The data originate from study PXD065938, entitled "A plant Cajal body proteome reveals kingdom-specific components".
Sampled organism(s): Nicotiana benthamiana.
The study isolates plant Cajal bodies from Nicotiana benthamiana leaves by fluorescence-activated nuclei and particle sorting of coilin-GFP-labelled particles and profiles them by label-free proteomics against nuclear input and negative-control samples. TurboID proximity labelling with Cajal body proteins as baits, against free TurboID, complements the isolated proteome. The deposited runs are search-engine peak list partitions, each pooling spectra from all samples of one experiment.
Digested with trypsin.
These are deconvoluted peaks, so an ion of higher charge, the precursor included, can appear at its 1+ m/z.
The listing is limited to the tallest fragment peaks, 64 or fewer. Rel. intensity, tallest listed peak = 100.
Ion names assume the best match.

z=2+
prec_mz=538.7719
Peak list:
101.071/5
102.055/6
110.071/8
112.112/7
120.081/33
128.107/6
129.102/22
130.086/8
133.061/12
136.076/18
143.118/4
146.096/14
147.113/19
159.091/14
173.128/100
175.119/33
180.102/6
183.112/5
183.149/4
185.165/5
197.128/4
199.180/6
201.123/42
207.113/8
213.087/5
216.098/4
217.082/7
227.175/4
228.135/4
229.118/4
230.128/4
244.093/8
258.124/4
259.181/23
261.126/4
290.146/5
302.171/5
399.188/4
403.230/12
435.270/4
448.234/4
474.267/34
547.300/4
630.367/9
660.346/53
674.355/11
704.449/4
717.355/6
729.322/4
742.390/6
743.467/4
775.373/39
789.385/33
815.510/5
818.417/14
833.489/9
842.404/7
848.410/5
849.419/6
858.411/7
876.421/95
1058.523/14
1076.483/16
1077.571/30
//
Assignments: {"175.119": "y1 +R", "290.146": "y2 +D", "403.230": "y3 +I", "474.267": "y4 +A", "660.346": "y5 +W", "775.373": "y6 +D", "876.421": "y7 +T", "201.123": "b2 +SL", "302.171": "b3 +T", "858.411": "y7-H2O", "183.112": "b2-H2O", "399.188": "b4-H2O", "173.128": "a2", "217.082": "TD internal", "229.118": "ID internal", "230.128": "WA-CO internal", "258.124": "WA internal", "159.091": "immonium W"}
Putative peptide: SLTDWAIDR
Reliability: confident
Formula: C47H73N13O16; Theoretical neutral mass: 1075.5298 Da; Matched intensity: 52%; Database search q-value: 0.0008